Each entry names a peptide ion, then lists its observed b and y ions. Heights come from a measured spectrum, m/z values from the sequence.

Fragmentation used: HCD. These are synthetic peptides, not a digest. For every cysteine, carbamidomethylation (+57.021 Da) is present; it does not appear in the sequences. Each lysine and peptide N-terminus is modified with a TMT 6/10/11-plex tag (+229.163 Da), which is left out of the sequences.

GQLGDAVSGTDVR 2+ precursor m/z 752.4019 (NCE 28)
m/z: 175.119; i: 10; ion: y1 / m/z: 274.187; i: 100; ion: y2 / m/z: 415.250; i: 6; ion: b2 / m/z: 528.334; i: 6; ion: b3
m/z: 700.383; i: 23; ion: b5 / m/z: 771.420; i: 6; ion: b6 / m/z: 804.421; i: 16; ion: y8 / m/z: 870.488; i: 6; ion: b7
m/z: 976.469; i: 3; ion: y10 / m/z: 1230.616; i: 39; ion: b11

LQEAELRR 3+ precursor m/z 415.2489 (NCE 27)
m/z: 175.119; i: 25; ion: y1 / m/z: 222.656; i: 100; ion: y3^2 / m/z: 287.177; i: 3; ion: y4^2 / m/z: 322.696; i: 96; ion: y5^2
m/z: 331.220; i: 2; ion: y2 / m/z: 343.254; i: 10; ion: b1 / m/z: 387.217; i: 2; ion: y6^2 / m/z: 444.304; i: 4; ion: y3
m/z: 451.246; i: 5; ion: y7^2 / m/z: 471.313; i: 17; ion: b2 / m/z: 535.314; i: 25; ion: b7^2 / m/z: 573.347; i: 4; ion: y4
m/z: 600.355; i: 34; ion: b3 / m/z: 671.393; i: 6; ion: b4 / m/z: 800.435; i: 18; ion: b5

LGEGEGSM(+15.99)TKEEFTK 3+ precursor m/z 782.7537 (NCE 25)
m/z: 343.254; i: 50; ion: b1 / m/z: 529.318; i: 50; ion: b3 / m/z: 797.413; i: 50; ion: b11^2 / m/z: 816.439; i: 100; ion: y10^2
m/z: 861.935; i: 50; ion: b12^2 / m/z: 909.471; i: 50; ion: y12^2 / m/z: 1002.503; i: 100; ion: y14^2

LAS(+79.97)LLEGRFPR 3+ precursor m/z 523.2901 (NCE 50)
m/z: 175.119; i: 90; ion: y1 / m/z: 210.124; i: 3; ion: y3^2 / m/z: 272.172; i: 73; ion: y2 / m/z: 288.174; i: 3; ion: y4^2
m/z: 316.685; i: 74; ion: y5^2 / m/z: 343.254; i: 100; ion: b1 / m/z: 381.206; i: 4; ion: y6^2 / m/z: 414.291; i: 84; ion: b2
m/z: 419.240; i: 52; ion: y3 / m/z: 437.748; i: 4; ion: y7^2 / m/z: 575.341; i: 6; ion: y4 / m/z: 632.363; i: 8; ion: y5
m/z: 761.405; i: 5; ion: y6 / m/z: 874.489; i: 7; ion: y7